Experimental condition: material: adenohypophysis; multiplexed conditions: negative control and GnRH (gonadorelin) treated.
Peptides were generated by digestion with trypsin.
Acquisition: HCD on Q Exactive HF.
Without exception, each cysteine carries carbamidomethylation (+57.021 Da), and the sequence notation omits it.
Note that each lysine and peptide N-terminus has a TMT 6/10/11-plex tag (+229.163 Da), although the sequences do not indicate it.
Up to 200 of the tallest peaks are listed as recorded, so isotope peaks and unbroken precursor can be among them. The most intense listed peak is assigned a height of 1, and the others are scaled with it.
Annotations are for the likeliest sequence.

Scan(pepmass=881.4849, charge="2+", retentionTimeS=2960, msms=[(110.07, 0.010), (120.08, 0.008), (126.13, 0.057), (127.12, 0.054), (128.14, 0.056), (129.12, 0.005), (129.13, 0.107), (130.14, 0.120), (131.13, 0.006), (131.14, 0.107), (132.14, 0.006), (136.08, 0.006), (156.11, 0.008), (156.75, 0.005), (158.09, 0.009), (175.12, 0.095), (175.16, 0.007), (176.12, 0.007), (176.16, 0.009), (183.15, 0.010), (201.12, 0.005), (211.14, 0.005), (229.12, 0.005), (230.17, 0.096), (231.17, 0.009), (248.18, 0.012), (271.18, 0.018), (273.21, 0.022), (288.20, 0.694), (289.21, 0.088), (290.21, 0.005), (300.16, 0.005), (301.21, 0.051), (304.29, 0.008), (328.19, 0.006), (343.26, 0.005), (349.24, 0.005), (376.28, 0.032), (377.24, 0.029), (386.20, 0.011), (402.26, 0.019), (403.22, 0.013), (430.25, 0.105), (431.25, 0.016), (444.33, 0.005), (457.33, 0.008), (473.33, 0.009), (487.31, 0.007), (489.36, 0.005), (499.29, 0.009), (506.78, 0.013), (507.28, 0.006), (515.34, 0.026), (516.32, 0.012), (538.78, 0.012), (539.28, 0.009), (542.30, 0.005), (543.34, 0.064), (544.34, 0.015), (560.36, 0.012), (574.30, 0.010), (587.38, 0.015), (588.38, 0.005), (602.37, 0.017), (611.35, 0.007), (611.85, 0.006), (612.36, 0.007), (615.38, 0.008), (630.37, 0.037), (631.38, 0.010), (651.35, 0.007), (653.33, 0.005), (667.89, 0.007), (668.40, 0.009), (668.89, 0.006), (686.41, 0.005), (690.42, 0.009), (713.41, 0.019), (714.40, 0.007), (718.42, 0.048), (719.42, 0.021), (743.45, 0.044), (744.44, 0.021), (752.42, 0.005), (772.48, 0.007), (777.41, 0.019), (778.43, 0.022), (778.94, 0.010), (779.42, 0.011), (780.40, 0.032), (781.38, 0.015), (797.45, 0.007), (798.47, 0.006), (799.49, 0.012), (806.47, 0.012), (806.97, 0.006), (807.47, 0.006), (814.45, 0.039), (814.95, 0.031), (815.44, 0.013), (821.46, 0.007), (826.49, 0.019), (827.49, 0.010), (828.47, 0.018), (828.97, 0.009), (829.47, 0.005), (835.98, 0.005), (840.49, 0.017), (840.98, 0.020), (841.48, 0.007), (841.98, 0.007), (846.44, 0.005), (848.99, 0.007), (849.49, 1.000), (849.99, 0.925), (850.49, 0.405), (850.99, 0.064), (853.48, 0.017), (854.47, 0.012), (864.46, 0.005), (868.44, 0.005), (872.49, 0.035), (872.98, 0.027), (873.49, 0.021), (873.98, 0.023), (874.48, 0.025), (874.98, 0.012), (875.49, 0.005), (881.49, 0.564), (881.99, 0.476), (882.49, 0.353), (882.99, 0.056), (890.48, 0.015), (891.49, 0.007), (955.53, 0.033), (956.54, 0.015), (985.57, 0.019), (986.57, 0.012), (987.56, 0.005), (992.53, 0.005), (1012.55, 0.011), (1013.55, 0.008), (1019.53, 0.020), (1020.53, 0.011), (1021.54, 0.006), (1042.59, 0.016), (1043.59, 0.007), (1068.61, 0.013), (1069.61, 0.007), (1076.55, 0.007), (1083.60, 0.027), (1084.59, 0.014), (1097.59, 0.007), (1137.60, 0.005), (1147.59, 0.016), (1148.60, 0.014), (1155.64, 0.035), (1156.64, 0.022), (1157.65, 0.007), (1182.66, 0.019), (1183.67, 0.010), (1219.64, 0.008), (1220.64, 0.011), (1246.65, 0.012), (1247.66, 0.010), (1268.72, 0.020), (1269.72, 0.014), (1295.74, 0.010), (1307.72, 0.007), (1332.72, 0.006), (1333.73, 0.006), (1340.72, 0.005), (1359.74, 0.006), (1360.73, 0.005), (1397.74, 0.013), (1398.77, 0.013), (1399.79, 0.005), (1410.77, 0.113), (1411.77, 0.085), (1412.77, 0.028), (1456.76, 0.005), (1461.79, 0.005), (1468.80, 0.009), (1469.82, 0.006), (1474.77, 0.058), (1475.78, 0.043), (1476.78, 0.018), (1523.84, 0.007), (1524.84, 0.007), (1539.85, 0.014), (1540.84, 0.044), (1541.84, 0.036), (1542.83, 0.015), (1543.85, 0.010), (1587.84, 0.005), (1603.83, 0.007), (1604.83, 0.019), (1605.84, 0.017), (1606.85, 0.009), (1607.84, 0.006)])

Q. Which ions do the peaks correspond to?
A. y1 at 175.12, y2 at 288.20, y4 at 516.32, y5 at 615.38, y7 at 743.45, y8 at 872.49, y9 at 985.57, y11 at 1219.64, y12 at 1332.72, b1 at 301.21, b2 at 430.25, b3 at 543.34, b4 at 630.37, b5 at 777.41, b6 at 890.48, b7 at 1019.53, b8 at 1076.55, b9 at 1147.59, b10 at 1246.65, b11 at 1359.74, b12 at 1474.77, y1-NH3 at 158.09, y2-NH3 at 271.18, y3-NH3 at 386.20, y4-NH3 at 499.29, y8-H2O at 854.47, y10-CH4SO at 1068.61, y11-CH4SO at 1155.64, y12-CH4SO at 1268.72, b5-CH4SO at 713.41, b6-CH4SO at 826.49, b7-CH4SO at 955.53, b8-CH4SO at 1012.55, b9-CH4SO at 1083.60, b10-CH4SO at 1182.66, b11-CH4SO at 1295.74, b12-CH4SO at 1410.77, b12-H2O at 1456.76, a1 at 273.21, a2 at 402.26, a3 at 515.34, a4 at 602.37, precursor-CH4SO++ at 849.49, precursor++ at 881.49, int. IS at 201.12, int. LD at 229.12, int. LEG at 300.16, int. VLD at 328.19, whole tag at 230.17, reporter at 126.13, reporter at 127.12, reporter at 128.14, reporter at 129.13, reporter at 130.14, reporter at 131.14, reporter isotope at 132.14, y1 isotope at 176.12, whole tag isotope at 231.17, y2 isotope at 289.21, y2 2nd isotope at 290.21, b2 isotope at 431.25, b3 isotope at 544.34, b5-CH4SO isotope at 714.40, y7 isotope at 744.44, b6-CH4SO isotope at 827.49, precursor-CH4SO++ isotope at 849.99, precursor-CH4SO++ 2nd isotope at 850.49, precursor-CH4SO++ 3rd isotope at 850.99, y8 isotope at 873.49, precursor++ isotope at 881.99, precursor++ 2nd isotope at 882.49, precursor++ 3rd isotope at 882.99, b6 isotope at 891.49, b7-CH4SO isotope at 956.54, y9 isotope at 986.57, b8-CH4SO isotope at 1013.55, b7 isotope at 1020.53, b7 2nd isotope at 1021.54, y10-CH4SO isotope at 1069.61, b9-CH4SO isotope at 1084.59, y11-CH4SO isotope at 1156.64, y11-CH4SO 2nd isotope at 1157.65, y11 isotope at 1220.64, b10 isotope at 1247.66, y12-CH4SO isotope at 1269.72, y12 isotope at 1333.73, b11 isotope at 1360.73, b12-CH4SO isotope at 1411.77, b12-CH4SO 2nd isotope at 1412.77, b12 isotope at 1475.78, b12 2nd isotope at 1476.78

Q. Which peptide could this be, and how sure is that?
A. AEISM(+15.99)LEGAVLDIR
Match probability: 99%

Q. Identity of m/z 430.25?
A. That's b2 at m/z 430.25, in other words the first 2 residues (AE), charge 1+.

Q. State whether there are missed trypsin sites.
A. Zero.